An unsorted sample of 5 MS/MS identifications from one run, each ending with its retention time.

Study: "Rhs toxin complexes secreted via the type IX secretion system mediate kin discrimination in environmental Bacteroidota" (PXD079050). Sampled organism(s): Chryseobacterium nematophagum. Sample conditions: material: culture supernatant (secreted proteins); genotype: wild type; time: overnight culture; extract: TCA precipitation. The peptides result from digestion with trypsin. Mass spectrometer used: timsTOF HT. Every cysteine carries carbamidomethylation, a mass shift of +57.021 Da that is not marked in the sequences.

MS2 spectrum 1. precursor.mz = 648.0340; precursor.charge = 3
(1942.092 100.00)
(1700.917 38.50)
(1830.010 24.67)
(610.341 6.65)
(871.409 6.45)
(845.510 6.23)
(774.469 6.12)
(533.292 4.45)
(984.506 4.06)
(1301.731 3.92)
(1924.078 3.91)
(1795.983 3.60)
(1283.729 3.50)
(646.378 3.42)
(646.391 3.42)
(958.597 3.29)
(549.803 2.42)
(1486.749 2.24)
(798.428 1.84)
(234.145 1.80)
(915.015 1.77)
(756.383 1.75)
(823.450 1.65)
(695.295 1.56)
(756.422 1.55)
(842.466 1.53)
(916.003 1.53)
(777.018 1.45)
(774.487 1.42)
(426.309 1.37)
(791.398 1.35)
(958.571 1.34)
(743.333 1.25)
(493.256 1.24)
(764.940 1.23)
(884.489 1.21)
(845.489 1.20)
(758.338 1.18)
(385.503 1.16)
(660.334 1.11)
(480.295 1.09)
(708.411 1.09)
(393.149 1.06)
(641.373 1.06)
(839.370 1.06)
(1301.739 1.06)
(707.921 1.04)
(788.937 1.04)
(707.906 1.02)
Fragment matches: 234.145 [y2]; 533.292 [y5]; 646.378 [y6]; 774.469 [y7]; 845.510 [y8]; 958.597 [y9]; 1301.731 [y12]; 707.906 [y13^2]; 764.940 [y14^2]; 1700.917 [y16]; 915.015 [y17^2]; 610.341 [y17^3]; 641.373 [b6]; 756.383 [b7]; 871.409 [b8]; 984.506 [b9]; 1795.983 [b17]; 1283.729 [y12-H2O]; 756.422 [y14-NH3^2]; 1942.092 [parent]; 426.309 [internal ILAK]; 708.411 [y13^2+i]
Assignment: IKGDNIDN[Deamidated]ILAKIEAVSK (very strong, 99%)
tR = 51.9 min

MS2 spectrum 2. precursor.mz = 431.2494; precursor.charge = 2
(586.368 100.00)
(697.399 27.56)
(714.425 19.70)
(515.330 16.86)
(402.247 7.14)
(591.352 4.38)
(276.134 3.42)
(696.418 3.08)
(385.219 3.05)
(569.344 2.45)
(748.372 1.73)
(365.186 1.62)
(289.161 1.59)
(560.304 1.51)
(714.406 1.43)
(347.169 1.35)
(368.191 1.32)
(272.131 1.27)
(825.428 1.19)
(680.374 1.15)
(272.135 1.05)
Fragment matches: 289.161 [y2]; 402.247 [y3]; 515.330 [y4]; 586.368 [y5]; 714.425 [y6]; 276.134 [b2]; 347.169 [b3]; 272.135 [y2-NH3]; 385.219 [y3-NH3]; 569.344 [y5-NH3]; 697.399 [y6-NH3]
Assignment: FQALLNR (very strong, 99%)
tR = 38.7 min

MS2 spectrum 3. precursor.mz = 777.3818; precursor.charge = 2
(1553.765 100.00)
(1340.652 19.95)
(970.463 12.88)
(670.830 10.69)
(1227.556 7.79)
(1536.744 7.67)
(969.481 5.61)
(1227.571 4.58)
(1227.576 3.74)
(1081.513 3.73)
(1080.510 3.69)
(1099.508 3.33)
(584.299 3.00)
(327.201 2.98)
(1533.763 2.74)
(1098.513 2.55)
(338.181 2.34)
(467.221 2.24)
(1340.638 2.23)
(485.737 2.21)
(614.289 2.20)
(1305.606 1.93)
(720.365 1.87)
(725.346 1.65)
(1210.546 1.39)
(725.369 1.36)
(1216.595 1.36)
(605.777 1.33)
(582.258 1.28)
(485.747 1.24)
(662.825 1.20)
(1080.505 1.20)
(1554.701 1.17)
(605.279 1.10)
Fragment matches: 338.181 [y2]; 467.221 [y3]; 582.258 [y4]; 970.463 [y7]; 485.737 [y7^2]; 1099.508 [y8]; 1227.571 [y9]; 614.289 [y9^2]; 1340.652 [y10]; 670.830 [y10^2]; 720.365 [y11^2]; 327.201 [b3]; 584.299 [b5]; 1216.595 [b10]; 1081.513 [y8-H2O]; 1210.546 [y9-NH3]; 605.279 [y9-H2O^2]; 605.777 [y9-NH3^2]; 1553.765 [parent]
Assignment: NVLQEPYKDQ[Deamidated]YR (very strong, 99%)
tR = 28.1 min

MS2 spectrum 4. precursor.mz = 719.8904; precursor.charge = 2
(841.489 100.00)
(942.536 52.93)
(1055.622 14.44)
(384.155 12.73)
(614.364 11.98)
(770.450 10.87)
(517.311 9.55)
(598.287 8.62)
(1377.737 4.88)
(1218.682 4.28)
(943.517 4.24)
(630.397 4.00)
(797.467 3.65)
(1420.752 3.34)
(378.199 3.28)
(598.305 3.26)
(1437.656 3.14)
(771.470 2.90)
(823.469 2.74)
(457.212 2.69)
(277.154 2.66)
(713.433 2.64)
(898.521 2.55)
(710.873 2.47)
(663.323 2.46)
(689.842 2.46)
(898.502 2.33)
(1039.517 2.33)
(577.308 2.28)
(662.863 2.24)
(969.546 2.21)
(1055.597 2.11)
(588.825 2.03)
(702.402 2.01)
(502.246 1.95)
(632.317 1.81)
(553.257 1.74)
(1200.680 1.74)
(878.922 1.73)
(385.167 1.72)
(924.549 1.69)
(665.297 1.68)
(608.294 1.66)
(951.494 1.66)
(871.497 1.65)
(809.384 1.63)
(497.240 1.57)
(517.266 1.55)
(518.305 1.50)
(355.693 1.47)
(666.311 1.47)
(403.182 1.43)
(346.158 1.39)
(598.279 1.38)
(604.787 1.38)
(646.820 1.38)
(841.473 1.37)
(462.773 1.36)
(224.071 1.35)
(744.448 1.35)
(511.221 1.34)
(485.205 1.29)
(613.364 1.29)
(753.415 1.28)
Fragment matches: 517.311 [y5]; 630.397 [y6]; 841.489 [y8]; 942.536 [y9]; 1055.622 [y10]; 1218.682 [y11]; 384.155 [b3]; 497.240 [b4]; 598.287 [b5]; 809.384 [b7]; 613.364 [y6-NH3]; 1200.680 [y11-H2O]; 277.154 [internal YI]; 378.199 [internal YIT]
Assignment: GYYITPNIGLTAR (very strong, 99%)
tR = 44.6 min

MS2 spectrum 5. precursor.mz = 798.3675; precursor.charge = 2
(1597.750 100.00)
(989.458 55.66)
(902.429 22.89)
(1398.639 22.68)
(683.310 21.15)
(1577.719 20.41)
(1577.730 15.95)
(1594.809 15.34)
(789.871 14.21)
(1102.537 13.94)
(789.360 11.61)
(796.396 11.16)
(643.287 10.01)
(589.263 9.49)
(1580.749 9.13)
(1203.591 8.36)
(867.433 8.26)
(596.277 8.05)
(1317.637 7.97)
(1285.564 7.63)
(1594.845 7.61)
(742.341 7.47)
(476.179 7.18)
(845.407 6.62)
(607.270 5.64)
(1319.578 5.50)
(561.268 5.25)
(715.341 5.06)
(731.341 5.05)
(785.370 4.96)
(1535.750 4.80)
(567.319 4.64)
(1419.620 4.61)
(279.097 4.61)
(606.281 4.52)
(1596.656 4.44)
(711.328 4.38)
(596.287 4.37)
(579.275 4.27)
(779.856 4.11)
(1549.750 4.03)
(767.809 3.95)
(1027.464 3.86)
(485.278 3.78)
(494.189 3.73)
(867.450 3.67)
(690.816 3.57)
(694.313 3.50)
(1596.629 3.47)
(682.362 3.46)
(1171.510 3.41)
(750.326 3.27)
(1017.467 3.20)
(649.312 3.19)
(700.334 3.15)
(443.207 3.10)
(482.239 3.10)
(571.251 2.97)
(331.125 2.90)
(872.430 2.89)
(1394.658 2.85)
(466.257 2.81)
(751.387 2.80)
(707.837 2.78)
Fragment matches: 567.319 [y5]; 845.407 [y7]; 902.429 [y8]; 989.458 [y9]; 1102.537 [y10]; 1203.591 [y11]; 1317.637 [y13]; 279.097 [b2]; 494.189 [b5]; 607.270 [b6]; 694.313 [b7]; 443.207 [y8-NH3^2]; 707.837 [y14-H2O^2]; 476.179 [b5-H2O]; 589.263 [b6-H2O]; 579.275 [a6]; 789.360 [parent-H2O^2]; 331.125 [internal N[Deamidated]GGT]
Assignment: YN[Deamidated]GGTISGYDTYGVK (very strong, 98%)
tR = 33.0 min